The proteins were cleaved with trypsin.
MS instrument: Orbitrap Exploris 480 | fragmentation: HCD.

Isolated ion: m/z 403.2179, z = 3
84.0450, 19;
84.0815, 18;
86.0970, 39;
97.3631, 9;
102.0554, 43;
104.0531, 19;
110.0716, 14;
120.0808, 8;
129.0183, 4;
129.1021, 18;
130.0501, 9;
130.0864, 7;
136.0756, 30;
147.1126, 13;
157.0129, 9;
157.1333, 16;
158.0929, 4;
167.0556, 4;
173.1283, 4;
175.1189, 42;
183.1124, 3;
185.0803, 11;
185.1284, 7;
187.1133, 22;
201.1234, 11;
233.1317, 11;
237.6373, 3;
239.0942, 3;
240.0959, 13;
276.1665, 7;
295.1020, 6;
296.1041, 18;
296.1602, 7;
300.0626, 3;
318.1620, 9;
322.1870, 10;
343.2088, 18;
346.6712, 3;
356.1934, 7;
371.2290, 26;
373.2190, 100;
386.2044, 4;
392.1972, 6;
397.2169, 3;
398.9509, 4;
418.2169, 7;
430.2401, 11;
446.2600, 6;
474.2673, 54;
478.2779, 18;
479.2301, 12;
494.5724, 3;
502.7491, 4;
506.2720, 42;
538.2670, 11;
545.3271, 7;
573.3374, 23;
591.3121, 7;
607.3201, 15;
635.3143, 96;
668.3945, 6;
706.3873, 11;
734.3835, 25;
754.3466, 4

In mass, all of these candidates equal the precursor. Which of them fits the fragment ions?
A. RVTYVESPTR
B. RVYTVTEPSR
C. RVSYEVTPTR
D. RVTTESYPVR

C. For the b and y ions, the match counts are 5 for A, 1 for B, 13 for C and 1 for D.

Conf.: 0.99
Explained peaks:
| m/z | ion |
|---|---|
| 175.1189 | y1 +R |
| 276.1665 | y2 +T |
| 373.2190 | y3 +P |
| 187.1133 | y3^2 |
| 474.2673 | y4 +T |
| 237.6373 | y4^2 |
| 573.3374 | y5 +V |
| 343.2088 | b3 +RVS |
| 506.2720 | b4 +Y |
| 635.3143 | b5 +E |
| 318.1620 | b5^2 |
| 734.3835 | b6 +V |
| 418.2169 | b7^2 +T |
| 158.0929 | y1-17 |
| 356.1934 | y3-17 |
| 120.0808 | b2-17^2 |
| 478.2779 | a4 |
| 607.3201 | a5 |
| 706.3873 | a6 |
| 397.2169 | precursor-18^3 |
| 173.1283 | int VT-28 |
| 183.1124 | int VT-18 |
| 201.1234 | int VT |
| 84.0450 | E-18 immonium |
| 102.0554 | E immonium |
| 136.0756 | Y immonium |